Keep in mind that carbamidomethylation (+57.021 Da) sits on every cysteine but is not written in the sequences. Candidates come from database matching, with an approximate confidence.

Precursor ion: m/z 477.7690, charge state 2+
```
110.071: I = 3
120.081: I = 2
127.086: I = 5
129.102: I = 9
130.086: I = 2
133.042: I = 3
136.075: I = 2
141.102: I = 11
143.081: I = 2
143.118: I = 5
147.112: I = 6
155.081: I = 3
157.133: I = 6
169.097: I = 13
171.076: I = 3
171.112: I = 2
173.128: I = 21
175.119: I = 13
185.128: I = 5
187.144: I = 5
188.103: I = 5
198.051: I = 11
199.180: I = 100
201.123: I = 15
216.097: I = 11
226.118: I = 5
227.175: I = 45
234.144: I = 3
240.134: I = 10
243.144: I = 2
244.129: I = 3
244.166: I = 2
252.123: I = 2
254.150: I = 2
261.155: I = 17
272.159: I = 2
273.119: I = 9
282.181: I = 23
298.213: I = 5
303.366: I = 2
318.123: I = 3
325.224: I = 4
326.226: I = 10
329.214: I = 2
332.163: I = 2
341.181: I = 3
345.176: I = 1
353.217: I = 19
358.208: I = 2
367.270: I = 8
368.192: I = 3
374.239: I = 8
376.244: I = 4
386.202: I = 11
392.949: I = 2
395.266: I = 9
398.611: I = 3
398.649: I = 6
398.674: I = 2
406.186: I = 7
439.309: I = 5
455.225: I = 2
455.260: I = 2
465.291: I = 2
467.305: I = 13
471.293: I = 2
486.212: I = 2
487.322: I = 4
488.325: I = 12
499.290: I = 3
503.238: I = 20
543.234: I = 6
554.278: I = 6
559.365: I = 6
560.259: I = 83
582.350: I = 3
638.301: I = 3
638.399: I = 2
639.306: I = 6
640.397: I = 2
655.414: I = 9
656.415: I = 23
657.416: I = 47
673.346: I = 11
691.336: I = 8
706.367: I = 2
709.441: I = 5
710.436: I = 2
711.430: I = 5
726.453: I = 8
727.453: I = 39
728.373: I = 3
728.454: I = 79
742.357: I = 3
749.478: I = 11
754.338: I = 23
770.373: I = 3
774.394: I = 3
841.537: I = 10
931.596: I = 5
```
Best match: LLAM[+15.9949]YLSK
Certainty: 0.90
Mods: oxidation on M4
Elemental formula: C44H75N9O12S
Theoretical neutral mass: 953.5256 Da
Precursor mass error: -2.2 ppm
Explained intensity: 18%
Bond coverage: 4 of 7
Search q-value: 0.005
Protein: Coatomer subunit epsilon (G4VG55)
Residues: 75-82
Protein's organism: Schistosoma mansoni
Order not shown by the fragments: M4-L6
Explained peaks: y1 = 147.112, y2 = 234.144, b2 = 227.175, b3 = 298.213, y1-18 = 129.102, y1-17 = 130.086, y3-18 = 329.214, a2 = 199.180, Imm-Y = 136.075
Likely interfering peptide: NTGIICTIGPACR/3 at m/z 478.24, with y1 = 175.119, b2 = 216.097, b3 = 273.119, b4 = 386.202, y3 = 406.186, b5 = 499.290, y4 = 503.238, y5 = 560.259, y6 = 673.346, y7 = 774.394

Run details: Sampled organism(s): Schistosoma mansoni. Peptides were generated by digestion with trypsin. Recorded on Q Exactive HF.